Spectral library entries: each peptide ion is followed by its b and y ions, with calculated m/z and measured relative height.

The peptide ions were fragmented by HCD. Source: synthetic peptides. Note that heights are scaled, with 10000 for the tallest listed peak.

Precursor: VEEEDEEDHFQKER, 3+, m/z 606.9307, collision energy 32
175.119, 1500 (y1)
229.118, 4500 (b2)
304.162, 800 (y2)
358.161, 400 (b3)
422.725, 2000 (y6^2+)
432.257, 1100 (y3)
480.238, 700 (y7^2+)
544.760, 1100 (y8^2+)
560.315, 1500 (y4)
609.281, 2200 (y9^2+)
666.794, 3601 (y10^2+)
707.383, 2100 (y5)
731.316, 3501 (y11^2+)
795.837, 10000 (y12^2+)
844.442, 2500 (y6)
860.358, 5498 (y13^2+)
959.469, 1200 (y7)
1088.512, 600 (y8)
1217.555, 300 (y9)
1332.582, 400 (y10)

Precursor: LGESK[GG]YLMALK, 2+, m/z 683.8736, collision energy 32
147.113, 7598 (y1)
171.113, 3999 (b2)
260.197, 5098 (y2)
300.155, 2100 (b3)
331.234, 6001 (y3)
387.187, 700 (b4)
462.274, 6802 (y4)
490.784, 700 (y7^2+)
534.299, 3401 (y8^2+)
575.359, 5298 (y5)
598.821, 1801 (y9^2+)
627.332, 5298 (y10^2+)
629.325, 1300 (b5)
738.422, 10000 (y6)
792.389, 1700 (b6)
905.473, 1400 (b7)
980.560, 3501 (y7)
1036.513, 1200 (b8)
1067.592, 6602 (y8)
1107.550, 3201 (b9)
1196.634, 1899 (y9)
1220.634, 800 (b10)
1253.656, 3501 (y10)

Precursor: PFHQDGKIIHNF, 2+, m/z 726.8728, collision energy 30
166.086, 3044 (y1)
280.129, 2174 (y2)
382.187, 4783 (b3)
417.188, 9131 (y3)
510.246, 1305 (b4)
530.272, 1740 (y4)
587.312, 6958 (b10^2+)
604.812, 10000 (y10^2+)
625.273, 3479 (b5)
643.356, 1305 (y5)
644.333, 5654 (b11^2+)
678.346, 3479 (y11^2+)
810.389, 1740 (b7)
828.473, 2610 (y7)
923.473, 2610 (b8)
943.500, 3479 (y8)
1036.557, 3479 (b9)
1071.558, 1740 (y9)
1208.617, 1305 (y10)

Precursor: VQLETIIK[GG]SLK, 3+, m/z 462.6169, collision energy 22
147.113, 1700 (y1)
228.134, 5000 (b2)
260.197, 900 (y2)
295.187, 800 (y4^2+)
341.218, 700 (b3)
347.229, 3301 (y3)
351.729, 4800 (y5^2+)
408.271, 1000 (y6^2+)
458.795, 1100 (y7^2+)
470.261, 1000 (b4)
523.316, 900 (y8^2+)
571.309, 4299 (b5)
579.858, 8301 (y9^2+)
589.367, 10000 (y4)
643.888, 1899 (y10^2+)
684.393, 3701 (b6)
702.451, 9600 (y5)
797.477, 600 (b7)
815.535, 1000 (y6)
916.583, 2000 (y7)
1045.625, 500 (y8)